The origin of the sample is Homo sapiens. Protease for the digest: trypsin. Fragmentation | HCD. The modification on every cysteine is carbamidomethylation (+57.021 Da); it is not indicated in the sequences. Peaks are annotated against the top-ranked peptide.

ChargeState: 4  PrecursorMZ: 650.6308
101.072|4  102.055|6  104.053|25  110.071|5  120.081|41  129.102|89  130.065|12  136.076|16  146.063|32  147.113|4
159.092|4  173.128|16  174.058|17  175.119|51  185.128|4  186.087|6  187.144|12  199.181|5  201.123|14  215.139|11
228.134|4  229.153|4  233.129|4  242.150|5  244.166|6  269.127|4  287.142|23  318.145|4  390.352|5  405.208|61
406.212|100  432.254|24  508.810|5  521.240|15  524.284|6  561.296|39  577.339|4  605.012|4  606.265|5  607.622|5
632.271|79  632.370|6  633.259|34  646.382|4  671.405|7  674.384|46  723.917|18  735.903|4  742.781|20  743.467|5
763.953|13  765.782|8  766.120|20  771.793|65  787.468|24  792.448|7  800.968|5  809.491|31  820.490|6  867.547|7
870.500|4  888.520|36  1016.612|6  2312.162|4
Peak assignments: 175.12 y1, 432.25 y4, 561.30 y5, 674.38 y6, 787.47 y7, 888.52 y8, 1016.61 y9, 508.81 y9²⁺, 723.92 y13²⁺, 742.78 y20³⁺, 771.79 y21³⁺, 809.49 y22³⁺, 174.06 b1, 287.14 b2, 577.34 b10²⁺, 735.90 b13²⁺, 792.45 b14²⁺, 605.01 b16³⁺, 870.50 y8-H2O, 269.13 b2-H2O, 146.06 a1, 646.38 p-NH3⁴⁺, 173.13 int. IS-CO, 187.14 int. TL-CO, 201.12 int. IS, 215.14 int. TL, 318.15 int. PYG, 102.06 imm E, 104.05 imm M, 136.08 imm Y
Rank 1: (+42.01)-MISSKPRLVVPYGLKTLLEGISR
Probability correct: 0.99
Lower-ranked matches: none
PTMs: acetylation on the N-terminus
Precursor mass error: +0.4 ppm
Protein: Calcium-binding tyrosine phosphorylation-regulated protein (CABYR, O75952)
Location: 1-23
Taxon: Homo sapiens
Stretches of unproven order: S4-V10, P11-G13, G20-S22